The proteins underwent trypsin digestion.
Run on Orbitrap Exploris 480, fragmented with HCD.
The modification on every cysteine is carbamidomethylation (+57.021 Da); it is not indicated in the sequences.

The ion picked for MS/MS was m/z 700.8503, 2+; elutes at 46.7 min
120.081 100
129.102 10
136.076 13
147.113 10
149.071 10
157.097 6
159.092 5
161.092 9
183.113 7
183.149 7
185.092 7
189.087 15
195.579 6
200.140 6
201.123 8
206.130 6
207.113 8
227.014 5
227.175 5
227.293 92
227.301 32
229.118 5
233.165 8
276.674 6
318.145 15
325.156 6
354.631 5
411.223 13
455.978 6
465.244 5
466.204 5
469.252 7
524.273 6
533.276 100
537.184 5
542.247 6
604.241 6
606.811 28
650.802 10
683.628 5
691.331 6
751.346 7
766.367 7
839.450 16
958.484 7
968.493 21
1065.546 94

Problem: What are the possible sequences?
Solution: TSFPEDTVITYK
Match confidence: 99%

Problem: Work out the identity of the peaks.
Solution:
y1 147.113
y3 411.223
y7 839.450
y8 968.493
y9 1065.546
y9 2+ 533.276
y10 2+ 606.811
b2 189.087
y1-H2O 129.102
y9-H2O 2+ 524.273
b3-H2O 318.145
a2 161.092
internal TV-H2O 183.113
internal TV 201.123
internal PEDTV 542.247
imm(F) 120.081
imm(Y) 136.076

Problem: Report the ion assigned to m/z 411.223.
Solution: For m/z 411.223, the assignment is y3: the last 3 residues (TYK), charge 1+.

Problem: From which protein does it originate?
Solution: Complement decay-accelerating factor (CD55, P08174), residues 53 to 64.

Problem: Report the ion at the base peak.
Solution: m/z 533.276 corresponds to y9 2+, i.e. the last 9 residues (PEDTVITYK), charge 2+.

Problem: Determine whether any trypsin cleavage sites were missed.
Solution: Zero missed sites.